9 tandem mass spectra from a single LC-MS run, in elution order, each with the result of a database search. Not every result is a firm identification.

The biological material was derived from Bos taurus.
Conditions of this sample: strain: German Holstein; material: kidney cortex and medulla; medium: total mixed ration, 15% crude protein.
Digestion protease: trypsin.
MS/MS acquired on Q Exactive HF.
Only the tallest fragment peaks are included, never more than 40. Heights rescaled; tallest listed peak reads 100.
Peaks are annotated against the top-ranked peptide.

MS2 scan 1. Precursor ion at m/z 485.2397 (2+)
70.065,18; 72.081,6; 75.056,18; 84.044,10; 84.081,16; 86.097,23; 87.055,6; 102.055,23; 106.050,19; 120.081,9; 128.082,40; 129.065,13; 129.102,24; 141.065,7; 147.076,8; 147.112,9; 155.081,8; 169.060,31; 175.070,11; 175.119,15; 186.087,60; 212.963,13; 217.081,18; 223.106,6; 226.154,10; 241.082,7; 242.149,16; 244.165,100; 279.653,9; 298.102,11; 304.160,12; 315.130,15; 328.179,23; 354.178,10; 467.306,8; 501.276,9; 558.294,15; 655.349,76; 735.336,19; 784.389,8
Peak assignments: {"P immonium": 70.065, "E-H2O immonium": 84.044, "E immonium": 102.055, "b2-NH3": 169.060, "y1": 175.119, "b2": 186.087, "y6^2": 279.653, "b3-NH3": 298.102, "b3": 315.130, "y7^2": 328.179, "y5": 501.276, "y6": 558.294, "y7": 655.349, "y8": 784.389}
Plausible peptides:
1. GQEPGPAASR - 0.99
Modified residues: none; Matched intensity: 43%; Cleavages seen: 5 of 9; Species: Bos taurus; Observed mass: 968.465 Da

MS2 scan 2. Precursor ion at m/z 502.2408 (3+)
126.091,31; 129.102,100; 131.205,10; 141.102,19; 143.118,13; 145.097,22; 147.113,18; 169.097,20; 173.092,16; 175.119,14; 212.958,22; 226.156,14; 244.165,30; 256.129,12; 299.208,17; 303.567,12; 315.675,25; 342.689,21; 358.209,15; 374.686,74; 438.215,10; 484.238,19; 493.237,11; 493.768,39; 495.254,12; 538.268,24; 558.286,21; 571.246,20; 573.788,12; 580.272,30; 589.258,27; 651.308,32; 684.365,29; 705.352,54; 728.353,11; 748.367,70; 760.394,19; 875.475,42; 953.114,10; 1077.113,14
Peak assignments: {"y1-H2O": 129.102, "a2": 145.097, "y1": 147.113, "b2": 173.092, "int SPA": 256.129, "y8-CH4SO^2": 342.689, "y4-CH4SO": 358.209, "y8^2": 374.686, "y5": 493.237, "int PAPASA": 495.254, "b6-H2O": 571.246, "y6": 580.272, "b6": 589.258, "y7": 651.308, "y8-CH4SO": 684.365, "y8": 748.367}
Plausible peptides:
1. TAQSNSPAPASAM(ox)AGK - 0.90
Modified residues: oxidation on M13; Matched intensity: 50%; Cleavages seen: 7 of 15; Species: Bos taurus; Observed mass: 1503.701 Da

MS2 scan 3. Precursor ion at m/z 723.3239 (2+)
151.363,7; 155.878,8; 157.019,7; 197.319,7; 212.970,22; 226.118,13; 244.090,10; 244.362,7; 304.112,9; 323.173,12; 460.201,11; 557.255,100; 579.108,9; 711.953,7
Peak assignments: {"int QP": 226.118, "b3": 304.112, "int QPP": 323.173, "y4": 460.201, "y5": 557.255}
Plausible peptides:
1. TSDINETQPPQSE - 0.90
Modified residues: none; Matched intensity: 63%; Cleavages seen: 3 of 12; Species: Bos taurus; Observed mass: 1444.633 Da

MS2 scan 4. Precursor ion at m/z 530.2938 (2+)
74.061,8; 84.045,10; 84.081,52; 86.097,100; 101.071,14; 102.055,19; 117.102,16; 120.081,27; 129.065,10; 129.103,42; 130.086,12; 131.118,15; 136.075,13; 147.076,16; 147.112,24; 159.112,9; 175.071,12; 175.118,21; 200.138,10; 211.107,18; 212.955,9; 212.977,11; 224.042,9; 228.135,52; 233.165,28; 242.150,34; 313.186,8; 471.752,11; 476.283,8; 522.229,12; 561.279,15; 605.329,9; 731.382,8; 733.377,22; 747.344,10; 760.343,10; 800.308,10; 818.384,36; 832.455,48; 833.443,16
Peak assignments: {"T immonium": 74.061, "E-H2O immonium": 84.045, "L/I immonium": 86.097, "Q immonium": 101.071, "E immonium": 102.055, "y1": 175.118, "a2": 200.138, "b2-NH3": 211.107, "b2": 228.135, "y8-H2O^2": 471.752, "y4": 476.283, "y5": 605.329, "y6": 733.377, "y7": 832.455}
Plausible peptides:
1. VQVQELSTR - 0.99
Modified residues: none; Matched intensity: 43%; Cleavages seen: 5 of 8; Species: Bos taurus; Observed mass: 1058.573 Da
Likely also present: LQAADMAPSR (2+, m/z 530.27): b2 242.150, b3 313.186, y5 561.279, y7 747.344, y8 818.384

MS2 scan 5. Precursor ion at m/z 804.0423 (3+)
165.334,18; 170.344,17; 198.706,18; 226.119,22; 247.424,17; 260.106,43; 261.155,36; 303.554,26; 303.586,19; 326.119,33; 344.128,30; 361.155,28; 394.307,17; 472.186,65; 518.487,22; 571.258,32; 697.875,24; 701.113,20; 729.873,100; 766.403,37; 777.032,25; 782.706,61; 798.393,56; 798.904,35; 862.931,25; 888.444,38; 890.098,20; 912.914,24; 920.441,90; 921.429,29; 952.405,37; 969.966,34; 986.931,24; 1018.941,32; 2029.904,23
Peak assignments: {"int PQ": 226.119, "int MQ": 260.106, "y2": 261.155, "b3-H2O": 326.119, "b3": 344.128, "int TMQ": 361.155, "b4": 472.186, "b5": 571.258, "y12-CH4SO^2": 697.875, "y12^2": 729.873, "y13-CH4SO^2": 766.403, "p-CH4SO^3": 782.706, "y13^2": 798.393, "y14^2": 862.931, "y15^2": 920.441, "y16^2": 969.966, "b17^2": 1018.941}
Plausible peptides:
1. (pyro)-QTMQVDEHPRPQTTM(ox)EQLNK - 0.90
Modified residues: cyclisation to pyroglutamate on the N-terminus and oxidation on M15; Matched intensity: 64%; Cleavages seen: 8 of 19; Species: Bos taurus; Observed mass: 2409.105 Da

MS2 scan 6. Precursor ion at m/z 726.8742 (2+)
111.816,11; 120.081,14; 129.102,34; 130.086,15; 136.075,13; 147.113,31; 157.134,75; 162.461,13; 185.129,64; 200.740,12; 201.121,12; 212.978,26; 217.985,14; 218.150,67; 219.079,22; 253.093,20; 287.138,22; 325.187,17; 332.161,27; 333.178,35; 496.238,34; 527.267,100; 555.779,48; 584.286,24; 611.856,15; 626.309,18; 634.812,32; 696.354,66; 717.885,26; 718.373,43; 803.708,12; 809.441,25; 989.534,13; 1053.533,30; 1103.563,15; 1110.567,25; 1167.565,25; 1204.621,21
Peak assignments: {"y1-H2O": 129.102, "y1-NH3": 130.086, "Y immonium": 136.075, "y1": 147.113, "a2": 157.134, "b2": 185.129, "y2-NH3": 201.121, "y2": 218.150, "b4-H2O": 325.187, "y3": 333.178, "y4": 496.238, "y9^2": 527.267, "y10^2": 555.779, "y11^2": 584.286, "y12^2": 634.812, "y6": 696.354, "y7": 809.441, "y9-CH4SO": 989.534, "y9": 1053.533, "y11": 1167.565, "y12-CH4SO": 1204.621}
Plausible peptides:
1. ALTGGPM(ox)ISIYDAK - 0.99
Modified residues: oxidation on M7; Matched intensity: 70%; Cleavages seen: 10 of 13; Species: Bos taurus; Observed mass: 1451.734 Da

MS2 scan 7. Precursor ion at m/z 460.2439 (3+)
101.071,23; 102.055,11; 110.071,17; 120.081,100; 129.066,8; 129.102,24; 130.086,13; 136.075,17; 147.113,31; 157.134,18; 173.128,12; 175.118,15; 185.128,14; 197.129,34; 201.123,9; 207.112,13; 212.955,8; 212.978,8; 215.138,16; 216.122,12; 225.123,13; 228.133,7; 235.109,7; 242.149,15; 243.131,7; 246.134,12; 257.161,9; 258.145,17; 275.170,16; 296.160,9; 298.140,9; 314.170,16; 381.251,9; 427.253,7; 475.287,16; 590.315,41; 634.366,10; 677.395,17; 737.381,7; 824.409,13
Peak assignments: {"Q immonium": 101.071, "a1": 102.055, "F immonium": 120.081, "y1-H2O": 129.102, "y1-NH3": 130.086, "y1": 147.113, "int LA-CO": 157.134, "int TV-CO": 173.128, "int LA": 185.128, "int TV": 201.123, "int SF-CO": 207.112, "a2": 215.138, "b2-H2O": 225.123, "int VQ": 228.133, "int SF": 235.109, "int LQ": 242.149, "b2": 243.131, "y2-H2O": 257.161, "y2-NH3": 258.145, "y2": 275.170, "b3-H2O": 296.160, "b3": 314.170, "b4": 427.253, "y4": 475.287, "y5": 590.315, "y6": 737.381, "y7": 824.409}
Plausible peptides:
1. ELALQSFDTVQK - 0.99
Modified residues: none; Matched intensity: 73%; Cleavages seen: 9 of 11; Species: Bos taurus; Observed mass: 1377.710 Da

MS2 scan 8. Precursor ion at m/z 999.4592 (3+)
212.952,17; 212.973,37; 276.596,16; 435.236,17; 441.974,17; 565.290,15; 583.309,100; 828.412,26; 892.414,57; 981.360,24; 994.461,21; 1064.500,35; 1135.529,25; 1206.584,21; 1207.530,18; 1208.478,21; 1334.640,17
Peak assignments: {"y3": 435.236, "b6-H2O": 565.290, "b6": 583.309, "y8": 892.414, "y10": 1064.500, "y11": 1135.529, "y12": 1206.584, "y25^2": 1207.530, "y14": 1334.640}
Plausible peptides:
1. IGDSPIPGSGAYADDM(ox)VGAAAATGDGDILM(ox)R - 0.60
Observed mass: 2995.356 Da

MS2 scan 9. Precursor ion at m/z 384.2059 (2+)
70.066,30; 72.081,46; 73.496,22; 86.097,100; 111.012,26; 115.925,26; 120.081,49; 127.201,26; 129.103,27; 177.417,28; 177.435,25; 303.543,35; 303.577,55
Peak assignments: {"y1-H2O": 129.103}
Plausible peptides:
1. KNYAGSK - 0.60
Observed mass: 766.397 Da